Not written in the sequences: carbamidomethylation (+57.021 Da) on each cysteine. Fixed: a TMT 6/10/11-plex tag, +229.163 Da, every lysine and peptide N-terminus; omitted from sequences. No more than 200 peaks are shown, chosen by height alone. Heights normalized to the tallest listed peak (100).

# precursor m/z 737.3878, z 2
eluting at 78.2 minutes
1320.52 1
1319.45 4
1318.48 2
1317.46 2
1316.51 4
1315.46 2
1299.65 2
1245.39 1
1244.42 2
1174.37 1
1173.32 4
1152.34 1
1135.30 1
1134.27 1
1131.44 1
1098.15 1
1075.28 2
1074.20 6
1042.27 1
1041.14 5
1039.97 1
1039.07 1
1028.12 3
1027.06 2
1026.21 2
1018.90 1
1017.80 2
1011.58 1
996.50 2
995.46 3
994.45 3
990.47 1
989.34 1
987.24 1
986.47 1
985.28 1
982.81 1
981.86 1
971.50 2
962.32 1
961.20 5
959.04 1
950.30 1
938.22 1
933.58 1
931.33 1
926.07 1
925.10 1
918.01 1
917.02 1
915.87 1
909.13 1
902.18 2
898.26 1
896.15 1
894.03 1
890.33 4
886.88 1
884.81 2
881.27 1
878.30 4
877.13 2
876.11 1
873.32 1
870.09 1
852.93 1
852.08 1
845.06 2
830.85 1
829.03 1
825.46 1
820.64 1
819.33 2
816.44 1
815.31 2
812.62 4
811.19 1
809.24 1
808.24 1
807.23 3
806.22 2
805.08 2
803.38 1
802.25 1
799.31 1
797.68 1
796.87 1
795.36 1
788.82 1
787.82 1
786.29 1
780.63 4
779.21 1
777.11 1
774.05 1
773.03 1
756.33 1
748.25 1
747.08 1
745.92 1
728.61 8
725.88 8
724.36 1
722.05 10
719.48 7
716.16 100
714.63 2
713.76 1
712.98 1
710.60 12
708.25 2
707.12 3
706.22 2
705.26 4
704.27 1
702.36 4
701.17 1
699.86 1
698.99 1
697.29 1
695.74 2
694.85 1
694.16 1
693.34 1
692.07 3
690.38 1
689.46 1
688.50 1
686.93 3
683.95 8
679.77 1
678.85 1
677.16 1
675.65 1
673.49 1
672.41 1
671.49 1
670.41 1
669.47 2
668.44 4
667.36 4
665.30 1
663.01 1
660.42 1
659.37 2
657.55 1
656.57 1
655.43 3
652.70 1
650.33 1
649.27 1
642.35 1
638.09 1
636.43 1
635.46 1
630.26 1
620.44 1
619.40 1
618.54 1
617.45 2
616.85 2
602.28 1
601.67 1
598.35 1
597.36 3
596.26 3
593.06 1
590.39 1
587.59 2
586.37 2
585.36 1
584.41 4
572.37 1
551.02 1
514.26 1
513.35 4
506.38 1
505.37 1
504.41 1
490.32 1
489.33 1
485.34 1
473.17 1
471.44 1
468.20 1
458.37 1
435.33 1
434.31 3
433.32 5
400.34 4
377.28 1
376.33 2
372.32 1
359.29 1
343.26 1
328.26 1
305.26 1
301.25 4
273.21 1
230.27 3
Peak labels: 819.33 y6, 890.33 y7, 301.25 b1, 400.34 b2, 513.35 b3, 584.41 b4, 655.43 b5, 971.50 b8-18, 728.61 p-18^2, 514.26 b3 iso1, 585.36 b4 iso1, 656.57 b5 iso1
Best match: AVLAACSSYFR
Conf.: high
Other candidates: none
Elemental formula: C63[13C]4H105N16[15N]O18S | Theoretical neutral mass: 1472.7649 Da | Error: -2.6 ppm | Bonds covered: 5 of 10 | Source protein: Zinc finger and BTB domain-containing protein 1 (ZBTB1, Q9Y2K1) | Residues: 40-50 | Observed mass: 1472.761 Da

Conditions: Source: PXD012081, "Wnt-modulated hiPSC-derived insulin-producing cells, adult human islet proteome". The analysed material came from Homo sapiens. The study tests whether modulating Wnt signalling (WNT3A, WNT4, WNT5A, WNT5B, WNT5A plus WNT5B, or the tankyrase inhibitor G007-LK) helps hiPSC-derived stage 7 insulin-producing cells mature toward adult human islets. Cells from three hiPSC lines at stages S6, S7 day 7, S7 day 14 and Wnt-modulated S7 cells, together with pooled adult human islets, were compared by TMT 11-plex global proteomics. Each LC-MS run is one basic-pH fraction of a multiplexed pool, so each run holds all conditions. Experimental condition: run type: fraction series; material: hiPSC-derived pancreatic endocrine cells and adult pancreatic islets (mixed in TMT pool); extract: basic pH reversed-phase peptide fraction. Protease: trypsin. Fragmentation by CID; spectra measured on Orbitrap Fusion. The fragment scans are low resolution (about ±0.5 m/z).